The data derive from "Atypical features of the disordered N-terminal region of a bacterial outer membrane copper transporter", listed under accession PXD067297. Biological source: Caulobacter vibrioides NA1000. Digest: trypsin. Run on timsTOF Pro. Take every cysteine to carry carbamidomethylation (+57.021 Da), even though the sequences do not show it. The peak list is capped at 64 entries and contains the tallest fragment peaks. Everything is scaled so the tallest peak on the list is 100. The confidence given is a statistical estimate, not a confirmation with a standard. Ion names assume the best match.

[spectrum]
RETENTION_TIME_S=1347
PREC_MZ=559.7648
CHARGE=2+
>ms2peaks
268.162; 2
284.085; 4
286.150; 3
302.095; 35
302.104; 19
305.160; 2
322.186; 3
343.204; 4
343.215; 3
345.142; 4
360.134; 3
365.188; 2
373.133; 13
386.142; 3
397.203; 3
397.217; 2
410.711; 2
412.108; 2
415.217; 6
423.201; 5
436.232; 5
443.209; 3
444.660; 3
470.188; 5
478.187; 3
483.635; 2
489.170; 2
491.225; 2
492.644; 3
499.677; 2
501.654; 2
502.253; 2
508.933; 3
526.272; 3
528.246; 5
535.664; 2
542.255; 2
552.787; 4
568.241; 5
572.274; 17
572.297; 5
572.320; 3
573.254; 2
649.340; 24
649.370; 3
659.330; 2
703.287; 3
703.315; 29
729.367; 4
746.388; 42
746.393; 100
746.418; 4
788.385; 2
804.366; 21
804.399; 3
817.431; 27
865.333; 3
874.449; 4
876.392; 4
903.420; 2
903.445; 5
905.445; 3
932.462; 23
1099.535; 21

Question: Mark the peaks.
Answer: y6 = 746.393, b3 = 302.095, y7 = 817.431, y5 = 649.340, y8 = 932.462, b4 = 373.133, b5 = 470.188, y3 = 436.232, a4 = 345.142, b3-H2O = 284.085, y6-NH3 = 729.367, y2 = 322.186, y6-NH3²⁺ = 365.188, y2-NH3 = 305.160, y9²⁺ = 502.253

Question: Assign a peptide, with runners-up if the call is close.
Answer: DADAPVNNFR
Match probability: 99%

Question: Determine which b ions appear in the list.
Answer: b3, b4 and b5.